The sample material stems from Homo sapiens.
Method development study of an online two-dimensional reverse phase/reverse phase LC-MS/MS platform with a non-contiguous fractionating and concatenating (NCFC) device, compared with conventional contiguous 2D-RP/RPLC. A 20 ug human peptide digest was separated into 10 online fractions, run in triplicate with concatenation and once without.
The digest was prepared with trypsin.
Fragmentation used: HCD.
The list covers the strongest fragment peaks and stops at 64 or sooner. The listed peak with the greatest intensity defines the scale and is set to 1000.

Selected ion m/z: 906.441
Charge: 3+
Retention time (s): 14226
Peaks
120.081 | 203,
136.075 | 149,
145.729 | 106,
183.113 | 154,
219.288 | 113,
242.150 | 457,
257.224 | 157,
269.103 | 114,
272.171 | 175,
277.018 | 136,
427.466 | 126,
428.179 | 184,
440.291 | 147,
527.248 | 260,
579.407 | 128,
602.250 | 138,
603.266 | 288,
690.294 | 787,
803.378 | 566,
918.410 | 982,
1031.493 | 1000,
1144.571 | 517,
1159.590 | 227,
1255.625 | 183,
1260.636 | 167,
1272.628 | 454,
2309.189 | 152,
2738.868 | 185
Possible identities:
#1 IQEDDFNNLNQLQILDLSGNC(cam)PR picked at isotope +1 | 90%
Modified residues: carbamidomethylation on C21
Elemental formula: C114H182N34O41S
Species: Homo sapiens
Marked peaks: 1031.49: y9; 918.41: y8; 690.29: y6; 803.38: y7; 1144.57: y10; 242.15: b2; 1272.63: y11; 603.27: y5; 120.08: imm. F; 1255.63: y11-NH3; 272.17: y2